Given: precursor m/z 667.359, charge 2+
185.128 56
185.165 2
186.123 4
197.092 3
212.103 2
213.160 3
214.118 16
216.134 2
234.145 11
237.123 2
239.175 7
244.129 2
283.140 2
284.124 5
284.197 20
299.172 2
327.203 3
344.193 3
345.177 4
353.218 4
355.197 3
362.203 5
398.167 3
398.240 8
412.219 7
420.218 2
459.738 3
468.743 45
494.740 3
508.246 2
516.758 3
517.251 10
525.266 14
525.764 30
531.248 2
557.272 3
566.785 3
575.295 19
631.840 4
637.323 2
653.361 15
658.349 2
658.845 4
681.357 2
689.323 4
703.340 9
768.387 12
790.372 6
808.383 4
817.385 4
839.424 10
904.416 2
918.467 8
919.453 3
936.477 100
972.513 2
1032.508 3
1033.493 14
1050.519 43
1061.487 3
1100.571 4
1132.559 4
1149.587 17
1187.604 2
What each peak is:
- y2 +SK, 234.145
- y3 +Q, 362.203
- y4 +Y, 525.266
- y5 +K, 653.361
- y6 +D, 768.387
- y7 +A, 839.424
- y7++, 420.218
- y8 +P, 936.477
- y8++, 468.743
- y9 +N, 1050.519
- y9++, 525.764
- y10 +V, 1149.587
- y10++, 575.295
- y11++ +L, 631.840
- b2 +AL, 185.128
- b3 +V, 284.197
- b4 +N, 398.240
- b7 +PAD, 681.357
- b9 +KY, 972.513
- b10 +Q, 1100.571
- b11 +S, 1187.604
- y2-H2O, 216.134
- y3-H2O, 344.193
- y3-NH3, 345.177
- y8-H2O, 918.467
- y8-NH3, 919.453
- y8-H2O++, 459.738
- y9-H2O, 1032.508
- y9-NH3, 1033.493
- y9-H2O++, 516.758
- y9-NH3++, 517.251
- y10-NH3, 1132.559
- y10-NH3++, 566.785
- precursor-H2O++, 658.349
- precursor-NH3++, 658.845
- LV-CO internal, 185.165
- VN-CO internal, 186.123
- NP internal, 212.103
- LV internal, 213.160
- VN internal, 214.118
- DK internal, 244.129
- NPA internal, 283.140
- PAD internal, 284.124
- LVN internal, 327.203
- NPAD internal, 398.167
- PADK internal, 412.219
- PADKYQ internal, 703.340
Putative peptide: ALVNPADKYQSK [0.99]
PTMs: none
Elemental formula: C59H96N16O19
Monoisotopic mass: 1332.7038 Da
Cleavages seen: 11 of 11
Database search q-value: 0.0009
Measured neutral mass: 1332.703 Da

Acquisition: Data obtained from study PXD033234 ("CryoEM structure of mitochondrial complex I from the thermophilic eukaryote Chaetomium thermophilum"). The biological source of the sample is Thermochaetoides thermophila. Sample conditions: material: purified mitochondrial complex I. The protease here was trypsin. The spectra come from Orbitrap Fusion Lumos, and fragmentation was by HCD.